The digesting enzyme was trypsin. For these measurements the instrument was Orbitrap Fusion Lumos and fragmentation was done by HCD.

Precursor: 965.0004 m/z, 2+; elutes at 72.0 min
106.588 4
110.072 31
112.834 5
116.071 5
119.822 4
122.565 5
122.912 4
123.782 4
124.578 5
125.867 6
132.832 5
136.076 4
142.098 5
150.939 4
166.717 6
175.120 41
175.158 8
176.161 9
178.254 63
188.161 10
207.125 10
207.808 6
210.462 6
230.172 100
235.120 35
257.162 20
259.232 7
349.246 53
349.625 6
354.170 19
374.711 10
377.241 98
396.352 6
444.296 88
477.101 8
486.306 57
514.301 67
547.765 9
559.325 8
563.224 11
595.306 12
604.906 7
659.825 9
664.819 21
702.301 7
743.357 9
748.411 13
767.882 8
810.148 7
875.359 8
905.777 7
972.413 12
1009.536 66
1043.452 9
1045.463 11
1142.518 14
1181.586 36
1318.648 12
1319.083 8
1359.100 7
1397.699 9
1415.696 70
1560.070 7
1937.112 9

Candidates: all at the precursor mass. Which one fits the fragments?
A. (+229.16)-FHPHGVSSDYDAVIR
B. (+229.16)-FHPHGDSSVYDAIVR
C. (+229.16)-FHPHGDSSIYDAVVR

C - (+229.16)-FHPHGDSSIYDAVVR. Count of matched b and y ions: 8 for A, 10 for B and 13 for C.

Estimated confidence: 99%
Assigned peaks: 175.120 -> y1 | 444.296 -> y4 | 559.325 -> y5 | 1009.536 -> y9 | 1181.586 -> y11 | 1318.648 -> y12 | 659.825 -> y12²⁺ | 1415.696 -> y13 | 377.241 -> b1 | 514.301 -> b2 | 748.411 -> b4 | 547.765 -> b8²⁺ | 743.357 -> b11²⁺ | 257.162 -> y2-NH3 | 1397.699 -> y13-H2O | 767.882 -> y14-H2O²⁺ | 595.306 -> b9-H2O²⁺ | 349.246 -> a1 | 486.306 -> a2 | 207.125 -> int HP-CO | 235.120 -> int HP | 110.072 -> imm. H | 136.076 -> imm. Y | 230.172 -> whole tag